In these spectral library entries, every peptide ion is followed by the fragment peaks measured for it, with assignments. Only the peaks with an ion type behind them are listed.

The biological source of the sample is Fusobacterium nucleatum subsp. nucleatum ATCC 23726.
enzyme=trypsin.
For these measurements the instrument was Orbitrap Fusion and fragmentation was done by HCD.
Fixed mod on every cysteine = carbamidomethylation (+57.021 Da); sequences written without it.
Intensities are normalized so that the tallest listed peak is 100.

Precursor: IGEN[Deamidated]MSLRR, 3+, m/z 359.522
ion at 104.053, 19 "imm(M)"
ion at 112.087, 14 "imm(R-NH3)"
ion at 143.118, 6 "a2"
ion at 158.093, 13 "y1-NH3"
ion at 159.077, 27 "internal-GE-CO"
ion at 171.113, 5 "b2"
ion at 173.129, 6 "internal-SL-CO"
ion at 175.119, 100 "y1"
ion at 187.072, 12 "internal-GE"
ion at 201.124, 6 "internal-SL"
ion at 219.080, 11 "internal-MS"
ion at 266.172, 8 "y4(2+)"
ion at 314.194, 6 "y2-NH3"
ion at 322.687, 7 "y5-H2O(2+)"
ion at 331.693, 84 "y5(2+)"
ion at 380.693, 9 "y6-NH3(2+)"
ion at 389.206, 19 "y6(2+)"
ion at 427.278, 9 "y3-NH3"
ion at 482.239, 5 "y8(2+)"
ion at 488.266, 7 "internal-MSLR"
ion at 514.311, 51 "y4-NH3"
ion at 531.337, 8 "y4"
ion at 645.351, 13 "y5-NH3"
ion at 662.378, 5 "y5"
ion at 760.379, 9 "y6-NH3"
Conf.: very strong, 99%